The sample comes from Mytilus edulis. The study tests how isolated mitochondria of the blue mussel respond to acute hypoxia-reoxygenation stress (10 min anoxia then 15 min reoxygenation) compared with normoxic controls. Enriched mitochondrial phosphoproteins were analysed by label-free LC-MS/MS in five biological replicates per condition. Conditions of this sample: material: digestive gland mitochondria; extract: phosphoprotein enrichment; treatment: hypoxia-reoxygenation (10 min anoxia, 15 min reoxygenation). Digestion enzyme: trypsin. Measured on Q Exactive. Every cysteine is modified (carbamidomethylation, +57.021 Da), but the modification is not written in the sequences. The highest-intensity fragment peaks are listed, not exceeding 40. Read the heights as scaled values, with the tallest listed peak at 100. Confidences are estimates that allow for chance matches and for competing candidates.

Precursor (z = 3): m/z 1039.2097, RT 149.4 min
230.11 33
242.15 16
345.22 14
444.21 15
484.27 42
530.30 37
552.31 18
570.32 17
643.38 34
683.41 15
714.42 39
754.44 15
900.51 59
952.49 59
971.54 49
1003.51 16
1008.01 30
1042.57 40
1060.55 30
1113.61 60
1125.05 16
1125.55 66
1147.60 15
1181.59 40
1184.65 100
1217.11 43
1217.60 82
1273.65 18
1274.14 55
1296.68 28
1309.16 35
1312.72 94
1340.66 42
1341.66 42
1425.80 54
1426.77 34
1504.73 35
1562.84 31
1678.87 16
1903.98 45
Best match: GVTQLAIALSEEPEDHIQAAAAWALGQIGR
Posterior probability: 99%
Chemical formula: C137H219N39O44
Bond coverage: 18 of 29
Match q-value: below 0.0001
Protein: Sperm-associated antigen 6 (MEDL_45220, A0A8S3TQ98)
Taxon: Mytilus edulis
Measured neutral mass: 3114.607 Da
Peak identities:
230.11 33 int TQ
242.15 16 int QL
345.22 14 y3
444.21 15 unassigned
484.27 42 unassigned
530.30 37 y5
552.31 18 b6-18
570.32 17 b6
643.38 34 y6
683.41 15 b7
714.42 39 y7
754.44 15 b8
900.51 59 y8
952.49 59 y18^2+
971.54 49 y9
1003.51 16 unassigned
1008.01 30 y19-18^2+
1042.57 40 y10
1060.55 30 unassigned
1113.61 60 y11
1125.05 16 y21^2+
1125.55 66 unassigned
1147.60 15 unassigned
1181.59 40 y22^2+
1184.65 100 y12
1217.11 43 y23^2+
1217.60 82 y23^2+ isotope
1273.65 18 y24^2+
1274.14 55 unassigned
1296.68 28 unassigned
1309.16 35 y25^2+
1312.72 94 y13
1340.66 42 unassigned
1341.66 42 unassigned
1425.80 54 y14
1426.77 34 unassigned
1504.73 35 unassigned
1562.84 31 y15
1678.87 16 unassigned
1903.98 45 y18